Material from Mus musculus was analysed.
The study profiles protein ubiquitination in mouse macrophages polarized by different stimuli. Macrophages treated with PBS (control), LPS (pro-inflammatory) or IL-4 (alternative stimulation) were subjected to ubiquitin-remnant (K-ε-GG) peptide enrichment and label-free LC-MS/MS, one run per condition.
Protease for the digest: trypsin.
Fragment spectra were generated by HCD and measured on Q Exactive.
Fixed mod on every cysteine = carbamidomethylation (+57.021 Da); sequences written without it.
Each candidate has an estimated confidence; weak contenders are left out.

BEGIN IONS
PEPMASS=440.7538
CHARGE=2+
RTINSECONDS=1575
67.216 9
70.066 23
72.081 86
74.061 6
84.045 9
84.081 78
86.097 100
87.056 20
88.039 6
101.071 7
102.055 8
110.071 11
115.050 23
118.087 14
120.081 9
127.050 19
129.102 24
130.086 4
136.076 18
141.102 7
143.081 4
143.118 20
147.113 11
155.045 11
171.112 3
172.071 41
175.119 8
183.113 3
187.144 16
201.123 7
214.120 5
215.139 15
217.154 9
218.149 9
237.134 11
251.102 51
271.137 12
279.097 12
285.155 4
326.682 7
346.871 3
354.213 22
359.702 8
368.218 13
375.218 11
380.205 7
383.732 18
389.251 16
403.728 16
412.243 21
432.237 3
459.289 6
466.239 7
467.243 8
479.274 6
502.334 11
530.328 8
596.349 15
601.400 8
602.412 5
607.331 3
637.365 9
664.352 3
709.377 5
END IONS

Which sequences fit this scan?
GNLK[+114.0429]HVV
Probability: 0.99

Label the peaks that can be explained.
72.081 Imm-V
86.097 Imm-L/I
87.056 Imm-N
110.071 Imm-H
118.087 y1
155.045 b2-NH3
172.071 b2
217.154 y2
285.155 b3
354.213 y3
403.728 y6-NH3^2
412.243 y6^2
432.237 p-NH3^2
479.274 int. K[+114.0429]HV
596.349 y4
607.331 int. NLK[+114.0429]H
664.352 b5

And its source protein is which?
Histone deacetylase 8 (Hdac8, Q8VH37), residues 371 to 377.

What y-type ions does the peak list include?
y1, y2, y3, y4 and y6.

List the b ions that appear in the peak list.
b2, b3 and b5.